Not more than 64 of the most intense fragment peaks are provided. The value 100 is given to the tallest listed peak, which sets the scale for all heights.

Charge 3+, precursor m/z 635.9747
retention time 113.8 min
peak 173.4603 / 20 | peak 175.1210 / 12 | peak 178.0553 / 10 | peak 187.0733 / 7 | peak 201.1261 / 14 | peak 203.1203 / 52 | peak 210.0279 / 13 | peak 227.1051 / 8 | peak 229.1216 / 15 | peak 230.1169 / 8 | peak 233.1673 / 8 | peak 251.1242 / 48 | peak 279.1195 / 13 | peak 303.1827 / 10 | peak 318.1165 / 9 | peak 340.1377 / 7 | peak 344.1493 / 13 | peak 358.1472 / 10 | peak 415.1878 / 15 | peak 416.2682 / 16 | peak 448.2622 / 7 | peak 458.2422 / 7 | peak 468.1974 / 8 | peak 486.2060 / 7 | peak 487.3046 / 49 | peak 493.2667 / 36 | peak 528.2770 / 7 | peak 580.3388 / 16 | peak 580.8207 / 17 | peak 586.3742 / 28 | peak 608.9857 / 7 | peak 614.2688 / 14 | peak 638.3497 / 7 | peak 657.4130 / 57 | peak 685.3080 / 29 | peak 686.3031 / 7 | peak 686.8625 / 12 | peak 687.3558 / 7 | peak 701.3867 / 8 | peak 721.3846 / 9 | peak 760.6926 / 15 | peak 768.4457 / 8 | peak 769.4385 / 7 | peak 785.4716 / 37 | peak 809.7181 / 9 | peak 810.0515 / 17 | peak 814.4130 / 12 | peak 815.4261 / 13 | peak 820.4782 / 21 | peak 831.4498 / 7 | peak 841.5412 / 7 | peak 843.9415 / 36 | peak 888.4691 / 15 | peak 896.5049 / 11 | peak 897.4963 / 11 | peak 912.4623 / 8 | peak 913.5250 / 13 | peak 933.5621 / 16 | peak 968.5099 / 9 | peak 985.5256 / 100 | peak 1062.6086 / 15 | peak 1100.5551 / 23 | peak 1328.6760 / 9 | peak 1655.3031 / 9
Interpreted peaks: -
ID: unidentified
Observed mass: 1904.902 Da

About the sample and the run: Sample organism: Homo sapiens. The sample: strain: Huh7.5; material: hepatoma cells; treatment: transfected with eYFP-ATZ; extract: GFP-Trap pull-down of eYFP-ATZ. Cleavage enzyme: trypsin. The technique used to fragment the peptides was HCD.